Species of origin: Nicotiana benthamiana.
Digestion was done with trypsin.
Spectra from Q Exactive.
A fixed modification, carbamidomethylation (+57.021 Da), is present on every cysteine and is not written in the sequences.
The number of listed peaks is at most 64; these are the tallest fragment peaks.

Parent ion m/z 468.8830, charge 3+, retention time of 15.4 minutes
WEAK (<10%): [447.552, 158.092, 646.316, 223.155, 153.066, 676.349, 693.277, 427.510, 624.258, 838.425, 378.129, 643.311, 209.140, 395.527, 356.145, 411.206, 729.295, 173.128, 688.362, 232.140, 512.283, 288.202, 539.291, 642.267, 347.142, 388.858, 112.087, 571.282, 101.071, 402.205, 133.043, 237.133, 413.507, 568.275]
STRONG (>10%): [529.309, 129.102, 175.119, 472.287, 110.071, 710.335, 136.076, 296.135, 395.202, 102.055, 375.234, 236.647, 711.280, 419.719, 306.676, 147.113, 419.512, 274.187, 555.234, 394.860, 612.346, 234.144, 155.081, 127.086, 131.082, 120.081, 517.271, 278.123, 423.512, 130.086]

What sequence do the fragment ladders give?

Charge 3+ and m/z 468.8830 put the neutral mass of the precursor at 1403.627 Da.

y series, reading in from the C-terminus, initial value water plus a proton (19.018):
y1 175.119: +156.101 = R
y2 288.202: +113.083 = L/I
y3 375.234: +87.032 = S
y4 472.287: +97.053 = P
y5 529.309: +57.022 = G
y6 676.349: +147.040 = M(+15.99)
Mass difference, last y ion to MH+: 728.29 = residues not identified by this step

Here is the b series, read from the N-terminus and starting from a proton (1.007):
b? 296.135: +295.128 = residues not identified by this step
b? 395.202: +99.067 = V
b? 555.234: +160.032 = C(+57.02)
b? 642.267: +87.033 = S
b? 729.295: +87.028 = S

Result: <295.128>VCSSM[Oxidation]GPSLR, incomplete where a mass is shown. L = Leu or Ile.

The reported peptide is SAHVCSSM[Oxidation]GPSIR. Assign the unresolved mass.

295.128 Da is SAH, whose residues add up to 295.128.
Calculated mass 1403.629 Da; observed 1403.627 Da.

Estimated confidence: 99%
Peak identities: 110.071 imm H; 112.087 imm R-NH3; 127.086 internal-GP-CO; 131.082 a2+; 133.043 imm C(cam); 155.081 internal-GP; 158.092 y1-NH3+; 175.119 y1+; 209.140 internal-HV-CO; 236.647 y4++; 237.133 internal-HV; 278.123 b5++; 288.202 y2+; 296.135 b3+; 356.145 b7-H2O++; 375.234 y3+; 395.202 b4+; 447.552 precursor-CH4SO+++; 472.287 y4+; 512.283 y5-NH3+; 529.309 y5+; 555.234 b5+; 612.346 y6-CH4SO+; 624.258 b6-H2O+; 642.267 b6+; 676.349 y6+; 711.280 b7-H2O+; 729.295 b7+